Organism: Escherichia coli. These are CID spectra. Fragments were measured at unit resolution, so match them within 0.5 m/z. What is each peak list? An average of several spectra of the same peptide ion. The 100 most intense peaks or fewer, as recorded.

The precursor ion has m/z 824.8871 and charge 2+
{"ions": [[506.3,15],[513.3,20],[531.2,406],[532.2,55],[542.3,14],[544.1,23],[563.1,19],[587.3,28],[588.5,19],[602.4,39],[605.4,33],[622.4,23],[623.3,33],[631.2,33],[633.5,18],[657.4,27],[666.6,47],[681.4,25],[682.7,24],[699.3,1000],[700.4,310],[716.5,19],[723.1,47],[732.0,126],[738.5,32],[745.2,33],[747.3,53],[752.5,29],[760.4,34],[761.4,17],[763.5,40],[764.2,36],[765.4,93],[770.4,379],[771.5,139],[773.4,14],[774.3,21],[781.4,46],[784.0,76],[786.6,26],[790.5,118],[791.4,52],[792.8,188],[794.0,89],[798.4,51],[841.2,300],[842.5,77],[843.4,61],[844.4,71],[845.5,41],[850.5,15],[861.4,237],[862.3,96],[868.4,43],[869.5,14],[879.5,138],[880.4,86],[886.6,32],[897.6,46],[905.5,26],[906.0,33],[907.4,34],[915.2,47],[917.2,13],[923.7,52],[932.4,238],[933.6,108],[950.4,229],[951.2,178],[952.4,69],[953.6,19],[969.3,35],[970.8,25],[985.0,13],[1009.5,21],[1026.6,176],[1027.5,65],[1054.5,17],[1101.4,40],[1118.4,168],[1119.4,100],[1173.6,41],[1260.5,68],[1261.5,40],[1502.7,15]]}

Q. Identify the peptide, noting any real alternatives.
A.
* SVMASM(ox)GQAAPAPSEAK (confidence 0.99)

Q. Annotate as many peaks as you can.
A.
y7: 699.3
y5: 531.2
y8: 770.4
y7 M+1: 700.4
y9: 841.2
b10-H2O: 932.4
b9-H2O: 861.4
b10: 950.4
y11: 1026.6
b12: 1118.4
y8 M+1: 771.5
b9: 879.5
y15 2+: 732.0
b10-H2O M+1: 933.6
b12 M+1: 1119.4
b9 M+1: 880.4
y13: 1260.5
y11 M+1: 1027.5
y5 M+1: 532.2
y16 2+: 781.4
y12: 1173.6
b12-NH3: 1101.4
y13 M+1: 1261.5
y6: 602.4
b6: 623.3
y8-H2O: 752.5
y12 2+: 587.3
y7-H2O: 681.4
y11-NH3: 1009.5
y5-H2O: 513.3
b16: 1502.7

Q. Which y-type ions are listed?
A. y5, y6, y7, y8, y9, y11, y12, y13, y15 and y16.

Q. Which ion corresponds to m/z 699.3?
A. You are looking at y7 at m/z 699.3, which corresponds to the last 7 residues (PAPSEAK), charge 1+.